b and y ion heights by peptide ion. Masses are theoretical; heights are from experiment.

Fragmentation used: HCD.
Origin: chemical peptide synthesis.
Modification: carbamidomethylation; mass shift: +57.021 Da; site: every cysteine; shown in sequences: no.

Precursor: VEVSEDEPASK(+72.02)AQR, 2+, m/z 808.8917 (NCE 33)
175.119	41	y1
229.118	100	b2
303.178	7	y2
328.187	11	b3
374.215	11	y3
415.230	6	y7(2+)
574.331	7	y4
661.363	11	y5
732.400	10	y6
829.453	84	y7
958.495	36	y8
1073.522	34	y9
1202.565	17	y10
1289.597	45	y11
1388.665	11	y12

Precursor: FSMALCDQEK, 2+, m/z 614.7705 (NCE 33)
147.113	35	y1
235.108	37	b2
276.155	6	y2
366.148	8	b3
396.681	3	y6(2+)
404.214	16	y3
432.200	2	y7(2+)
437.185	8	b4
497.720	2	y8(2+)
519.241	25	y4
541.236	3	y9(2+)
550.269	1	b5
679.272	65	y5
792.356	79	y6
863.393	100	y7
994.433	45	y8
1081.465	38	y9

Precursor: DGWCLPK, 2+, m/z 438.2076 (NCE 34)
147.113	24	y1
173.056	15	b2
244.166	100	y2
357.250	12	y3
359.135	4	b3
517.280	39	y4
703.360	7	y5

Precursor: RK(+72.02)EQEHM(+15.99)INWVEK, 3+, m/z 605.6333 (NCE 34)
147.113	51	y1
276.155	32	y2
307.666	3	b4(2+)
338.177	3	y5(2+)
357.224	3	b2
375.224	8	y3
440.717	67	b6(2+)
468.236	5	y7(2+)
486.267	11	b3
514.235	48	b7(2+)
561.303	10	y4
570.777	31	b8(2+)
601.287	5	y9(2+)
614.326	21	b4
627.798	100	b9(2+)
675.346	25	y5
720.838	27	b10(2+)
743.368	58	b5
770.372	4	b11(2+)
788.430	18	y6
880.427	21	b6
935.466	10	y7
1140.547	21	b8

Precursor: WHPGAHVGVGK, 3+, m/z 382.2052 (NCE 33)
147.113	33	y1
204.134	77	y2
298.679	13	y6(2+)
303.203	13	y3
324.146	100	b2
334.198	5	y7(2+)
360.224	51	y4
362.709	6	y8(2+)
411.235	22	y9(2+)
459.293	38	y5
549.257	7	b5
596.352	14	y6
724.410	26	y8
821.463	5	y9

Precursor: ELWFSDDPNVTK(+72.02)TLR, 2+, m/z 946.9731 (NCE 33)
175.119	6	y1
243.134	12	b2
288.203	3	y2
389.251	8	y3
429.213	12	b3
500.793	3	y8(2+)
576.282	3	b4
589.367	6	y4
663.314	1	b5
690.414	18	y5
789.483	5	y6
903.526	4	y7
1000.579	100	y8
1115.605	17	y9
1230.632	14	y10
1317.664	42	y11
1464.733	24	y12
1650.812	2	y13

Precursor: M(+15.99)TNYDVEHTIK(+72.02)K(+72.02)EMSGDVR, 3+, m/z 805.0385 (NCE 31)
175.119	24	y1
195.111	1	y3(2+)
249.090	45	b2
274.187	100	y2
363.133	8	b3
389.214	1	y3
397.179	3	y7(2+)
446.236	15	y4
497.237	5	y8(2+)
503.700	2	b8(2+)
526.197	5	b4
533.268	23	y5
554.224	5	b9(2+)
597.295	8	y9(2+)
641.224	1	b5
664.308	21	y6
710.824	3	b11(2+)
772.891	7	y12(2+)
793.351	45	y7
837.412	13	y13(2+)
869.335	1	b7
886.946	5	y14(2+)
944.459	15	y15(2+)
984.440	1	b15(2+)
993.467	28	y8
1025.991	23	y16(2+)
1083.013	18	y17(2+)
1107.441	4	b9
1133.536	7	y18(2+)
1193.583	30	y9
1220.525	6	b10
1306.667	1	y10
1407.715	13	y11
1420.641	2	b11
1544.774	8	y12
1673.816	1	y13